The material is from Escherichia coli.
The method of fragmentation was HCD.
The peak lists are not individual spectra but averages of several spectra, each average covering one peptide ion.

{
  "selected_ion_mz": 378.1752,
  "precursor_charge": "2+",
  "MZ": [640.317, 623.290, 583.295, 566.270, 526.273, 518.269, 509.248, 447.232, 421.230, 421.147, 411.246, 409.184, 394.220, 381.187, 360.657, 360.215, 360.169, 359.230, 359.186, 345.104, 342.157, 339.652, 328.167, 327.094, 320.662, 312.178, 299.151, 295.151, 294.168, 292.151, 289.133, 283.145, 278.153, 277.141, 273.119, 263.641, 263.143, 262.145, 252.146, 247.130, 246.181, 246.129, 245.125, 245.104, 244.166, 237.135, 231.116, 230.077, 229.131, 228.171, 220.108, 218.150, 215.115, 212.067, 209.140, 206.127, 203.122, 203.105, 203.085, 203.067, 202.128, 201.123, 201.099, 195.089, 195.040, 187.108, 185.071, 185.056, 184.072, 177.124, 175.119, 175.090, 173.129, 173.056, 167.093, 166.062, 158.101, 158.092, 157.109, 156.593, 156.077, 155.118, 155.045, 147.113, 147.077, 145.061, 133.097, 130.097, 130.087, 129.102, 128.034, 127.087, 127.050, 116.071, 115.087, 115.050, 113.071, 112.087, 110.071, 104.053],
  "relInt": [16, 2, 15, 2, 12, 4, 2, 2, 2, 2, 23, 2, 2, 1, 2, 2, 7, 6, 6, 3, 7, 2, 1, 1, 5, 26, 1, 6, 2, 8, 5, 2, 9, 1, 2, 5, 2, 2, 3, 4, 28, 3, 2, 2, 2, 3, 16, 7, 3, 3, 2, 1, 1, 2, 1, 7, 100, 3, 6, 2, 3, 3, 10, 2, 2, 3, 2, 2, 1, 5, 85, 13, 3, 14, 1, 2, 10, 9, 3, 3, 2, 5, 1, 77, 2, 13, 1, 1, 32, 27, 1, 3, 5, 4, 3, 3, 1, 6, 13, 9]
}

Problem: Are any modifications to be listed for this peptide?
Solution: Yes, it is modified: deamidation on N1.

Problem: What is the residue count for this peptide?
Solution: A total of 7 residues.

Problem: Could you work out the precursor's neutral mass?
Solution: The neutral mass is 754.336 Da, from (m/z − 1.00728) × 2.

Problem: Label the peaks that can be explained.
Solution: {"Imm-H": 110.071, "Imm-R-NH3": 112.087, "a2": 145.061, "b2-H2O": 155.045, "y1-H2O": 157.109, "y1-NH3": 158.092, "b2": 173.056, "y1": 175.119, "b3-H2O": 212.067, "b3": 230.077, "y4²⁺": 263.641, "y5-H2O²⁺": 283.145, "y5²⁺": 292.151, "y2-H2O": 294.168, "y2-NH3": 295.151, "y2": 312.178, "y6²⁺": 320.662, "b4-H2O": 327.094, "b4": 345.104, "y3-NH3": 394.220, "int(GDVH)": 409.184, "y3": 411.246, "y4-NH3": 509.248, "y4": 526.273, "y5-NH3": 566.270, "y5": 583.295, "y6-NH3": 623.290, "y6": 640.317}

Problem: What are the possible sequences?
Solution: N[+0.9840]GGDVHR
P(correct): 99%

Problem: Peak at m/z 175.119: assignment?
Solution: The peak at m/z 175.119 comes from y1, that is, the last residue (R), charge 1+.

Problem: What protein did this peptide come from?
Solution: Putative carboxymethylenebutenolidase (ysgA, P56262), residues 134 to 140.

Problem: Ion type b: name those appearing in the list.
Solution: b2, b3 and b4.

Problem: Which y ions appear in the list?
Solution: y1, y2, y3, y4, y5 and y6.